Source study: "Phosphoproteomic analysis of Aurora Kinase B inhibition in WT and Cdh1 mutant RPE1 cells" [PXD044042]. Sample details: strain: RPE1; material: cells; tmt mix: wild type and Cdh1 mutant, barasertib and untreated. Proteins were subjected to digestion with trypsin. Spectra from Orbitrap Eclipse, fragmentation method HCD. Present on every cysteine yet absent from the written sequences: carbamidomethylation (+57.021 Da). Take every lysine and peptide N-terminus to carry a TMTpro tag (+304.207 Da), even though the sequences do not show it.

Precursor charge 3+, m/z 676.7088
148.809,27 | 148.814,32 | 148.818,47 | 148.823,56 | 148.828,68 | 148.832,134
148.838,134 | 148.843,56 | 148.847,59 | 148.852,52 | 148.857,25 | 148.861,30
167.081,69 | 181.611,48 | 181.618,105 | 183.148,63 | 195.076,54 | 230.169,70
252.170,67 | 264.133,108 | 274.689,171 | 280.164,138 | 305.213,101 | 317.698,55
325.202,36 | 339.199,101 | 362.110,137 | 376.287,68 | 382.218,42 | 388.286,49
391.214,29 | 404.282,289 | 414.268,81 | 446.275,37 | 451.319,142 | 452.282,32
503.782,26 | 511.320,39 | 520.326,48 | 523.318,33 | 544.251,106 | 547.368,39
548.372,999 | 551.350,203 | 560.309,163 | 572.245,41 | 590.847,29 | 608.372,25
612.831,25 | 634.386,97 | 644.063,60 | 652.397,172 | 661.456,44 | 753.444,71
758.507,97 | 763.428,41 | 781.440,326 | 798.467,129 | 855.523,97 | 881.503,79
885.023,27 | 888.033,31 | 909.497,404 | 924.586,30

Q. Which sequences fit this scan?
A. VFTEQPPS[+79.9663]PLPK
ID confidence: almost certain, 99%

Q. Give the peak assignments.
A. 548.372 y2; 909.497 b5; 781.440 b4; 404.282 b1; 551.350 b2; 652.397 b3; 274.689 y2++; 560.309 y7++; 451.319 y1; 362.110 int PPS[+79.9663]; 305.213 intact tag; 758.507 y4; 634.386 b3-H2O; 414.268 y5-H3PO4++; 881.503 a5; 753.444 a4; 376.287 a1; 661.456 y3; 572.245 int PPS[+79.9663]PL; 763.428 b4-H2O; 511.320 y7-H3PO4++; 924.586 y6-H3PO4

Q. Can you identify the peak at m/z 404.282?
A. At m/z 404.282 the ion is b1, which denotes the first residue (V), charge 1+.

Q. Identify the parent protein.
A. Transmembrane protein 131 (TMEM131, Q92545), residues 1368 to 1379.